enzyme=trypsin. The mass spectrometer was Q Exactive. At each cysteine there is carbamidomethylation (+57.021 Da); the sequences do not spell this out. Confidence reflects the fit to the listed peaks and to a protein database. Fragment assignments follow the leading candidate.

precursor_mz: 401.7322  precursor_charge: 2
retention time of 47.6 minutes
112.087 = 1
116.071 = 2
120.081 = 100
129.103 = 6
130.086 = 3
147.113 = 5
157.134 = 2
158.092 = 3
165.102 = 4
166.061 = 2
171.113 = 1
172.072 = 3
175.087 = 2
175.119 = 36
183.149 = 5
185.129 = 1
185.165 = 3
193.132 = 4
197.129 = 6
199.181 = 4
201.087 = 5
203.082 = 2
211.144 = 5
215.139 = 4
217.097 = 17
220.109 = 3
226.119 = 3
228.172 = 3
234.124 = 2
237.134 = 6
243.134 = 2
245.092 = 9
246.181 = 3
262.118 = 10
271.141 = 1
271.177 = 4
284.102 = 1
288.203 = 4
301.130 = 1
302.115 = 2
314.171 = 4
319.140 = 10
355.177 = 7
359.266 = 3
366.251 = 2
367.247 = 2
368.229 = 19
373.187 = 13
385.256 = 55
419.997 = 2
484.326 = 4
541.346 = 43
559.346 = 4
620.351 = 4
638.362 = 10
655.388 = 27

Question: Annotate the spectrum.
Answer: 175.119 [y1] | 288.203 [y2] | 385.256 [y3] | 484.326 [y4] | 541.346 [y5] | 271.177 [y5++] | 655.388 [y6] | 262.118 [b2] | 319.140 [b3] | 158.092 [y1-NH3] | 367.247 [y3-H2O] | 368.229 [y3-NH3] | 638.362 [y6-NH3] | 245.092 [b2-NH3] | 301.130 [b3-H2O] | 302.115 [b3-NH3] | 234.124 [a2] | 172.072 [internal-NG] | 183.149 [internal-PL-CO] | 197.129 [internal-VP] | 211.144 [internal-PL] | 271.141 [internal-NGV] | 112.087 [Imm-R-NH3] | 120.081 [Imm-F]

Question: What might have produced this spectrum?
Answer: FNGVPLR (secure, 99%)